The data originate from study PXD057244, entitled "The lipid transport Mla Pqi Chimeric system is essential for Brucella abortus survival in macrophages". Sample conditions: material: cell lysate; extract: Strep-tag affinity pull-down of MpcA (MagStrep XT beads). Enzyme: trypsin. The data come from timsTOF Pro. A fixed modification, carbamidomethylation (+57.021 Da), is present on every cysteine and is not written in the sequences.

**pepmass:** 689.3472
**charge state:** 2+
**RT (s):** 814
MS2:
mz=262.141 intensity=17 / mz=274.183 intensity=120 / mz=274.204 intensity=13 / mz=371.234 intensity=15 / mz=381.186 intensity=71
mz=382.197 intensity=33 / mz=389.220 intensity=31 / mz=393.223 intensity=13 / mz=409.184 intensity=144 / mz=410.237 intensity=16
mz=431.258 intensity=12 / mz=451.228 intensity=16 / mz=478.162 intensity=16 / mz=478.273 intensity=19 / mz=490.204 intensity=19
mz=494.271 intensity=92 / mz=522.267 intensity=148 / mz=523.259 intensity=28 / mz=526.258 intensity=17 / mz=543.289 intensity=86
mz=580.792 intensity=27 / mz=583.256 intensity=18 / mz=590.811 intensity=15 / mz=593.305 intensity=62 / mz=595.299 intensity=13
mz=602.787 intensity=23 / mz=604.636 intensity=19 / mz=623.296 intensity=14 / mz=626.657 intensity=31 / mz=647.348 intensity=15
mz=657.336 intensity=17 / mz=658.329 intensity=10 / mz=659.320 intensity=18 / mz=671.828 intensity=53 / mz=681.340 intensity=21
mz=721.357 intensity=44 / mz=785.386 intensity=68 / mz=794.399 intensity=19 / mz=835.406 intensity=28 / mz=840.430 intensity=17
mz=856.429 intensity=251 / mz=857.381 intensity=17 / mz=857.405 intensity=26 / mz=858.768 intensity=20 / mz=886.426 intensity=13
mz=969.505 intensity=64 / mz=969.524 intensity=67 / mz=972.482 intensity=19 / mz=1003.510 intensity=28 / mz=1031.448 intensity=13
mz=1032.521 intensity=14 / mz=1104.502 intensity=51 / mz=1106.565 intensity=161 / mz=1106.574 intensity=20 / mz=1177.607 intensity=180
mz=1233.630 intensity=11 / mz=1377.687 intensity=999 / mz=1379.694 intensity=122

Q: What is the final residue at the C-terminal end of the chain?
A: Arginine, written R.

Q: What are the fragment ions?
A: 274.183 (y2) | 381.186 (a4) | 389.220 (y3) | 393.223 (int AHLA) | 409.184 (b4) | 451.228 (int EAHL) | 494.271 (a5) | 522.267 (b5) | 526.258 (y5-NH3) | 543.289 (y5) | 580.792 (y11-NH3++) | 593.305 (b6) | 657.336 (y6) | 721.357 (b7) | 785.386 (y7) | 835.406 (b8) | 856.429 (y8) | 969.505 (y9) | 1104.502 (b11) | 1106.574 (y10) | 1177.607 (y11) | 1377.687 (precursor)

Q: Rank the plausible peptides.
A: AEAHLAQNPGDVR, 99%

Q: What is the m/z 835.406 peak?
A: Peak at m/z 835.406, assigned b8: the first 8 residues (AEAHLAQN), charge 1+.

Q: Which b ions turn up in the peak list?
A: b4, b5, b6, b7, b8 and b11.

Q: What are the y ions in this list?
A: y2, y3, y5, y6, y7, y8, y9, y10 and y11.